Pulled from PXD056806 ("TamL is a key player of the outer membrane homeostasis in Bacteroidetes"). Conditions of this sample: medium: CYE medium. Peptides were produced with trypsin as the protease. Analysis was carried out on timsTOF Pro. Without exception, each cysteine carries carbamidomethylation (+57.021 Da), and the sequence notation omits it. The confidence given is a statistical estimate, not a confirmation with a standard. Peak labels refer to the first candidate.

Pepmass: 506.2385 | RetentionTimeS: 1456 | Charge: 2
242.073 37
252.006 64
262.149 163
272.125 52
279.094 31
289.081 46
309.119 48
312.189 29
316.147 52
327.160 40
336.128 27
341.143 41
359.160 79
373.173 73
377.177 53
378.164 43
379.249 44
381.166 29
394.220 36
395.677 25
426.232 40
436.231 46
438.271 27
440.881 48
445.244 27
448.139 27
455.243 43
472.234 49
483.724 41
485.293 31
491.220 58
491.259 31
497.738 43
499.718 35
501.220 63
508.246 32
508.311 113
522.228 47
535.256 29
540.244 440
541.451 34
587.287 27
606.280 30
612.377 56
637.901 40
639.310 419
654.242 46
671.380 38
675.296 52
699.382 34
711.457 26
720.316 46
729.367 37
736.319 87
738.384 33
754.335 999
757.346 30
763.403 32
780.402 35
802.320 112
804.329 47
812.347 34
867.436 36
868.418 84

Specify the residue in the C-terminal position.
Arginine, written R.

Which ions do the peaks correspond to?
754.34 [y6]; 540.24 [y4]; 639.31 [y5]; 262.15 [y2]; 736.32 [y6-H2O]; 373.17 [b4]; 377.18 [y3]; 472.23 [b5]; 522.23 [y4-H2O]; 378.16 [int DVY]; 867.44 [y7]

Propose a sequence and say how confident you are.
GSIDVYDSR 99%

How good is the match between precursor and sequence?
The calculated value is m/z 506.2407, and the resulting error is -4.4 ppm.